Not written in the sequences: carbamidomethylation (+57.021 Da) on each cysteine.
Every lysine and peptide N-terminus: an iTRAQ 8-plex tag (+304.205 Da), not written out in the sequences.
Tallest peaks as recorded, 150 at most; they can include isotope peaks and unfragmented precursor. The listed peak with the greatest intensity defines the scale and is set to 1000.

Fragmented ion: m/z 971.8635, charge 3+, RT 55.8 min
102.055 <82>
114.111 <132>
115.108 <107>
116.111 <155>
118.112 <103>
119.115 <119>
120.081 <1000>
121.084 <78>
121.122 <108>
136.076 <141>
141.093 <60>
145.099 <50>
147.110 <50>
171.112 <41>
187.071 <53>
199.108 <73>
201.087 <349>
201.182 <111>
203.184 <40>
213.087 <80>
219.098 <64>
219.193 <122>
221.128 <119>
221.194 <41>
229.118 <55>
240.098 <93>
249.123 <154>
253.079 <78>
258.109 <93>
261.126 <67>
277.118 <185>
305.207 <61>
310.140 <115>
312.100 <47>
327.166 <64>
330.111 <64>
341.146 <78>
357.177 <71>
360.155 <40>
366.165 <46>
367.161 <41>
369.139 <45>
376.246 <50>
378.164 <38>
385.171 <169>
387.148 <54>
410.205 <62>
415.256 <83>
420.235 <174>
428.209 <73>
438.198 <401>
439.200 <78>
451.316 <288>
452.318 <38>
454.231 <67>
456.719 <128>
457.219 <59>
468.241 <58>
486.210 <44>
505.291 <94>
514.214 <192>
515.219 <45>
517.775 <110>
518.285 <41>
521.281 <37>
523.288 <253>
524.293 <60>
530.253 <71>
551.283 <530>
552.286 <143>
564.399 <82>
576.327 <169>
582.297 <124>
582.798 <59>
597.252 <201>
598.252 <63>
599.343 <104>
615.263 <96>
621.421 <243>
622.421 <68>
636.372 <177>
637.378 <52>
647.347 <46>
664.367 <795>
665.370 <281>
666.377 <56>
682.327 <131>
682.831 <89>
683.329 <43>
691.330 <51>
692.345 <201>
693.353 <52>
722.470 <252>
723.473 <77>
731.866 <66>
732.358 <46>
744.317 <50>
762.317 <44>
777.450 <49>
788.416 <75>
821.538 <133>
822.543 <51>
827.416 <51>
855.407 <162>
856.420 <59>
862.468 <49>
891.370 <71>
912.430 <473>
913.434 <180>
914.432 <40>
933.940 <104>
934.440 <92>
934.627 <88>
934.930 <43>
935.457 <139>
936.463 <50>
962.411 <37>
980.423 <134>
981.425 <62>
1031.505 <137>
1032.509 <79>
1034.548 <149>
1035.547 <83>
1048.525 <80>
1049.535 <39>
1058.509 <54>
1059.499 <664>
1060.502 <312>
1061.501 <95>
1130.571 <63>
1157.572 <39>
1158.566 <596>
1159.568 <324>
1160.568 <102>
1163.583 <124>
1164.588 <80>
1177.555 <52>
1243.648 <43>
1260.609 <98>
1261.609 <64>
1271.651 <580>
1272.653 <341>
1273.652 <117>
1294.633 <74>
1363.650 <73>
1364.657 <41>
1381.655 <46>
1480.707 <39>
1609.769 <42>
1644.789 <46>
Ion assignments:
y1: 451.316
y2: 564.399
y3: 621.421
y4: 722.470
y5: 821.538
y6: 934.627
b1: 376.246
b2: 505.291
b3: 576.327
b5: 788.416
b7: 1034.548
b8: 1163.583
b9: 1294.633
b10: 1381.655
b12: 1609.769
b10-H2O: 1363.650
E immonium: 102.055
reporter ion: 114.111
reporter ion: 115.108
reporter ion: 116.111
reporter ion: 118.112
reporter ion: 119.115
reporter ion: 121.122
y1 13C: 452.318
y3 13C: 622.421
y4 13C: 723.473
y5 13C: 822.543
b7 13C: 1035.547
b8 13C: 1164.588
b10-H2O 13C: 1364.657
Peptide call: AEAPDFVEMSVEQEILVTGIK (prob. 0.99)
Mods: only the fixed ones
Chemical formula: C116[13C]14H213N29[15N]2O41S
Mass error: +0.7 ppm
Intensity explained: 17%
Cleavages seen: 15 of 20
Measured neutral mass: 2912.569 Da
Cleavage: one end was not made by the enzyme
Residues the ladder does not order: P4-D5, F6-V7, V11-E12, Q13-I15

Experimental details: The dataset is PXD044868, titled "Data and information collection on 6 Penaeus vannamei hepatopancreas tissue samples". The material is from Penaeus vannamei. Recorded for this sample: material: hepatopancreas; treatment: white spot syndrome virus infection; time: 12 h post infection. The peptides result from digestion with trypsin. Spectrometer: Q Exactive HF.